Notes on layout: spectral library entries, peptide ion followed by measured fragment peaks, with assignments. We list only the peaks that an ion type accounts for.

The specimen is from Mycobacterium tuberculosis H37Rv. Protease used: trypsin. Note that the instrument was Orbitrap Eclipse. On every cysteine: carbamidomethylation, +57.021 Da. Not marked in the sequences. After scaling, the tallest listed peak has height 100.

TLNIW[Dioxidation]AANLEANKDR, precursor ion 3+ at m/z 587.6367
  175.119=34 = y1
  187.144=100 = a2
  215.139=22 = b2
  329.183=9 = b3
  446.205=9 = internal-NIW[Dioxidation]
  551.294=38 = y10 2+
  603.322=20 = y5
  651.803=11 = y11-NH3 2+
  660.320=16 = y11 2+
  732.366=28 = y6
  773.881=14 = y13 2+
  845.456=19 = y7
  959.497=19 = y8
  1030.527=17 = y9
  1101.565=24 = y10
  1319.626=11 = y11
Confidence in the match: 90%

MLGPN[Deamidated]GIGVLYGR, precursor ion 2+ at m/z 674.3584
  127.086=16 = internal-GP-CO
  136.075=10 = imm Y
  155.081=8 = internal-GP
  175.119=15 = y1
  185.092=4 = internal-PN[Deamidated]-CO
  213.087=5 = internal-PN[Deamidated]
  217.137=56 = a2
  232.141=8 = y2
  245.131=17 = b2
  270.108=14 = internal-GPN[Deamidated]
  302.153=10 = b3
  327.129=8 = internal-GPN[Deamidated]G
  383.191=7 = internal-LGPN[Deamidated]
  395.202=16 = y3
  440.215=9 = internal-PN[Deamidated]GIG
  508.286=26 = y4
  523.784=100 = y10 2+
  552.295=41 = y11 2+
  607.352=10 = y5
  664.376=81 = y6
  777.459=27 = y7
  834.479=52 = y8
  932.474=6 = y9-NH3
  949.505=84 = y9
  1046.554=25 = y10
  1103.575=44 = y11
Confidence in the match: 99%

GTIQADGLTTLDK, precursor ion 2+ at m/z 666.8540
  129.102=65 = y1-H2O
  147.113=17 = y1
  254.150=40 = b3-H2O
  262.140=24 = y2
  476.274=18 = y4
  522.277=19 = y10-H2O 2+
  577.321=33 = y5
  747.425=36 = y7
  862.453=63 = y8
  933.487=100 = y9
  1044.519=42 = y10-NH3
  1061.544=49 = y10
Confidence in the match: 99%